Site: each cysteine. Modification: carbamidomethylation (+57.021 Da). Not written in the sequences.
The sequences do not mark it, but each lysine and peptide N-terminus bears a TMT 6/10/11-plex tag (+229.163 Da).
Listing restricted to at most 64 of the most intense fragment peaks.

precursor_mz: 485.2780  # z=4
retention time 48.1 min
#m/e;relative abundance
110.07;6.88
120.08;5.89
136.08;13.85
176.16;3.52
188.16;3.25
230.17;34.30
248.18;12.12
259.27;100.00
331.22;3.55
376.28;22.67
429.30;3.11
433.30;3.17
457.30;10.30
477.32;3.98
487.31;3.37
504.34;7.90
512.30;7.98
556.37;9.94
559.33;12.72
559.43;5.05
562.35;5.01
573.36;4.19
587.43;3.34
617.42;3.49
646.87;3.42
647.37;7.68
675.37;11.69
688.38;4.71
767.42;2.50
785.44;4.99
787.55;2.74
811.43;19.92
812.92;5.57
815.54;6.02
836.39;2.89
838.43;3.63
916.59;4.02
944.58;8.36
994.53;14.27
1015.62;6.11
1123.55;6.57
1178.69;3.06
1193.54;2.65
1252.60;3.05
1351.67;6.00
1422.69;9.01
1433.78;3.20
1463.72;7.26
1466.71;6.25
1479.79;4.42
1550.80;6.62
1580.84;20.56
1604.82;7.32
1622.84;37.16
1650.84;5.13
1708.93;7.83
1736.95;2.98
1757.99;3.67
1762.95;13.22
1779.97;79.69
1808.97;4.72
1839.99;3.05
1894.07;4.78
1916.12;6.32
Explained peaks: -
Possible identities: unidentified
Neutral mass: 1937.083 Da

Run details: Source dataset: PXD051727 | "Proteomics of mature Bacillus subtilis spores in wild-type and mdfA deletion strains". Taxonomy: Bacillus subtilis PY79. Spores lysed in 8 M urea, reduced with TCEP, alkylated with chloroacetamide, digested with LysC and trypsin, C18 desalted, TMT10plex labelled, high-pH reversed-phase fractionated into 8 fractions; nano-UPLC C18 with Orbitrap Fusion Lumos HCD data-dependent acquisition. Sample details: strain: PY79; material: mature spores; extract: high pH reversed-phase peptide fraction; fraction: 5. Cleavage enzyme: trypsin.